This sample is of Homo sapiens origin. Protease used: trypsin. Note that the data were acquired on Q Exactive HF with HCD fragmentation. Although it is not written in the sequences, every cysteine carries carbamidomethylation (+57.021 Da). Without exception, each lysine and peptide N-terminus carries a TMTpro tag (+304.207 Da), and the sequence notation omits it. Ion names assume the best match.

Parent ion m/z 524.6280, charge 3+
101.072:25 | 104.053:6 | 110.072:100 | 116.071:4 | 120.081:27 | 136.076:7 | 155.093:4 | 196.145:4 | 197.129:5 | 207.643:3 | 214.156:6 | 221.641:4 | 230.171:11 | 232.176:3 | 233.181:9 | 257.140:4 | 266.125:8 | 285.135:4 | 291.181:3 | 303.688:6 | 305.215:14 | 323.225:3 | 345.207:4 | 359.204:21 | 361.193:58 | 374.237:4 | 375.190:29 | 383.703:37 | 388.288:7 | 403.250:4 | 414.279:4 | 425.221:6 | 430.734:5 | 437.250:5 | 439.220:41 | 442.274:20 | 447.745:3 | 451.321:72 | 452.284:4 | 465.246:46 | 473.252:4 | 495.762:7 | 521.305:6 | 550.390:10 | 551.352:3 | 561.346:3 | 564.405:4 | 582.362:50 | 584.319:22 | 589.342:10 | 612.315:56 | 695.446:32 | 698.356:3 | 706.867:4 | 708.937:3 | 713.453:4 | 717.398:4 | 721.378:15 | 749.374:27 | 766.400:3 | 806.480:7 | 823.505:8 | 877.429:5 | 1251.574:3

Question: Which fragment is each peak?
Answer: 101.07 (Imm-Q), 104.05 (Imm-M), 110.07 (Imm-H), 120.08 (Imm-F), 257.14 (int. FH-CO), 266.13 (int. HQ), 285.14 (int. FH), 305.22 (intact tag), 375.19 (b3(2+)), 437.25 (a1), 439.22 (b4(2+)), 451.32 (y1), 465.25 (b1), 495.76 (b5(2+)), 582.36 (y2), 584.32 (a2), 612.32 (b2), 695.45 (y3), 721.38 (a3), 749.37 (b3), 806.48 (y4-NH3), 823.51 (y4), 877.43 (b4)

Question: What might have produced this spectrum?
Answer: CFHQLMK
Assignment confidence: 99%

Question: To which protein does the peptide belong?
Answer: Thymidylate kinase (DTYMK, P23919), residues 163 to 169.